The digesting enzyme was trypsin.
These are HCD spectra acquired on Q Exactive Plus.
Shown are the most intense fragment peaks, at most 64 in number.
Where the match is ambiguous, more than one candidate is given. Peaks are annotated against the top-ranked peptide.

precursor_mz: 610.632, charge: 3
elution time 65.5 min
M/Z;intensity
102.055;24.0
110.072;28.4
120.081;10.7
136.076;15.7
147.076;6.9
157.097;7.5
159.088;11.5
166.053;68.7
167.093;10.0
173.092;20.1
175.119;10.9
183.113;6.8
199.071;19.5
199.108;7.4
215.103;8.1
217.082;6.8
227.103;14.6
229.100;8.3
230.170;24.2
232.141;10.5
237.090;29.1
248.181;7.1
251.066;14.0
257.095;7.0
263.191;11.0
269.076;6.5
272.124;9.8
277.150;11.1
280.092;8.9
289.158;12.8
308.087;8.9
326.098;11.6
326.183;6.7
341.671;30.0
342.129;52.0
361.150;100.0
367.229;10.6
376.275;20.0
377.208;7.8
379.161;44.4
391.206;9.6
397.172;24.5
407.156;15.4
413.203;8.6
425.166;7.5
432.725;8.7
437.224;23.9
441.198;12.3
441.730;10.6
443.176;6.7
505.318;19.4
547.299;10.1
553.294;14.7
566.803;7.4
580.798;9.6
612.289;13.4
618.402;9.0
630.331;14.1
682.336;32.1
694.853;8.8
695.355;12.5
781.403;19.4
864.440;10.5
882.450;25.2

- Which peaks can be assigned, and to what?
  * 166.053 = y1
* 237.090 = y2
* 367.229 = b1
* 553.294 = b3
* 277.150 = b3++
* 682.336 = b4
* 341.671 = b4++
* 781.403 = b5
* 391.206 = b5++
* 882.450 = b6
* 441.730 = b6++
* 612.289 = b9++
* 173.092 = y2-CH4SO
* 864.440 = b6-H2O
* 432.725 = b6-H2O++
* 342.129 = internal-PED
* 441.198 = internal-PEDV
* 443.176 = internal-TPED
* 102.055 = E immonium
* 110.072 = H immonium
* 230.170 = intact tag

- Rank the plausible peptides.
  (+229.16)-HGEEVTPEDVLSAAM(+15.99) [firm]

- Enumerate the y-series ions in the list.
  y1 and y2.

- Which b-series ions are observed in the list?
  b1, b3, b4, b5, b6 and b9.

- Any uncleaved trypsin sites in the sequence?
  Zero.